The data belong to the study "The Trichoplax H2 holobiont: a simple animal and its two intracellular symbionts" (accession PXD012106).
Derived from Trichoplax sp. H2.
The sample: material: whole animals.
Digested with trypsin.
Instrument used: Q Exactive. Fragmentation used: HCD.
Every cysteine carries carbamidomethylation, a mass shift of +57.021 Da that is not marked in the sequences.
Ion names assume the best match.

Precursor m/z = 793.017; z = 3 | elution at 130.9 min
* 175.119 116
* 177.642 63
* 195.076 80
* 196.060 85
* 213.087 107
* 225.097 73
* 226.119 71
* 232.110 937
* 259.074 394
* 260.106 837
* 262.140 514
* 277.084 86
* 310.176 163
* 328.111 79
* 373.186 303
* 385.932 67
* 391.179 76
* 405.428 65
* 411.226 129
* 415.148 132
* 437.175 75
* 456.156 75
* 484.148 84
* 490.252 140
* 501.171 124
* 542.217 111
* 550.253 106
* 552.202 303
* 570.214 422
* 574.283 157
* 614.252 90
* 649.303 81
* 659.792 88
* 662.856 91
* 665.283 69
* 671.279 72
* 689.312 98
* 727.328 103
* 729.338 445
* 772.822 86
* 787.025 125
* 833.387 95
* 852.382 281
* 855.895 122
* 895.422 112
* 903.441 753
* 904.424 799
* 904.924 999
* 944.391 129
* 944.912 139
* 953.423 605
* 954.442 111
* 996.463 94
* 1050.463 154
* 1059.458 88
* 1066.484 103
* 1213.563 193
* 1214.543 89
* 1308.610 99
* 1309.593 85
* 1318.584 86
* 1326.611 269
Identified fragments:
m/z 262.140: y2 +DK
m/z 391.179: y3 +E
m/z 490.252: y4 +V
m/z 833.387: y7 +IDD
m/z 550.253: y9²⁺ +HE
m/z 855.895: y15²⁺
m/z 904.424: y16²⁺ +P
m/z 570.214: b5
m/z 772.822: b14²⁺
m/z 944.391: b17²⁺ +IDD
m/z 895.422: y16-H2O²⁺
m/z 328.111: b3-H2O
m/z 415.148: b4-H2O
m/z 552.202: b5-H2O
m/z 542.217: a5
m/z 787.025: prec-H2O³⁺
m/z 904.924: y16²⁺ 13C
Shortlist:
* (ac)-SDTSHPPLQESGHEIDDVEDK - very likely
Modified residues: acetylation on the N-terminus
Elemental formula: C98H149N27O42
Calculated monoisotopic mass: 2376.0353 Da
Share of listed intensity explained: 34%
Cleavages seen: 7 of 20
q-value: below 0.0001
Protein: Enhancer of mRNA-decapping protein 4 WD40 repeat region domain-containing protein (TRIADDRAFT_59925, B3S6T8)
Neutral mass: 2376.029 Da
Residues the ladder does not order: S1-H5, P7-G12, H13-E14, I15-D17, D20-K21